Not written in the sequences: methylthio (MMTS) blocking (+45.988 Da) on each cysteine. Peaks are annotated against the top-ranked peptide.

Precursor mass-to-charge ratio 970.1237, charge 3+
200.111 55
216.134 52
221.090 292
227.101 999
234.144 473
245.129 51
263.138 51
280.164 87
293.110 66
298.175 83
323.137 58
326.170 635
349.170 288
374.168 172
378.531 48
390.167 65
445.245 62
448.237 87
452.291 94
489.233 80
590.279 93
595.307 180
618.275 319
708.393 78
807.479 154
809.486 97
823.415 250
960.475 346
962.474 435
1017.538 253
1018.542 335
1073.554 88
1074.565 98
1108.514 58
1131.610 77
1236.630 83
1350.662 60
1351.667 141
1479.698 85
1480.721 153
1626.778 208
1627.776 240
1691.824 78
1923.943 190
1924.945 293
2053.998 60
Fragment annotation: 234.144: y2; 349.170: y3; 448.237: y4; 595.307: y5; 708.393: y6; 823.415: y7; 960.475: y8; 1073.554: y9; 1236.630: y10; 1350.662: y11; 1479.698: y12; 1626.778: y13; 1923.943: y16; 962.474: y16++; 1108.514: y18++; 221.090: b2; 216.134: y2-H2O; 280.164: int. PTV-H2O; 298.175: int. PTV; 326.170: int. PEV; 374.168: int. FPE; 390.167: int. YEP; 445.245: int. PTVF; 489.233: int. PEVY; 618.275: int. PEVYE; 1074.565: y9 13C; 1627.776: y13 13C; 1924.945: y16 13C
Sequence: GYFPEVYEPTVFENYIHDIFVDSK
Estimated confidence: highly likely
Next best: nothing close
PTMs: none; Precursor error: -5.2 ppm; Matched intensity: 65%; Bond coverage: 15 of 23; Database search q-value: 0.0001; Protein's organism: Saccharomyces cerevisiae

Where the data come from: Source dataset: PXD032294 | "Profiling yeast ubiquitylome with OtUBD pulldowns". Taxonomy: Saccharomyces cerevisiae. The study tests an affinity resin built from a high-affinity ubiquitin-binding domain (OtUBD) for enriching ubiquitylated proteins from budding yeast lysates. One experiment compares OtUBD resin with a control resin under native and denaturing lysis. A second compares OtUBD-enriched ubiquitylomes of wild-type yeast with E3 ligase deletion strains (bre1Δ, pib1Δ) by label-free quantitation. Recorded for this sample: material: whole cell lysate, affinity pulldown eluate; medium: YPD; time: mid-exponential phase. The enzyme used for digestion was trypsin. For these measurements the instrument was Q Exactive.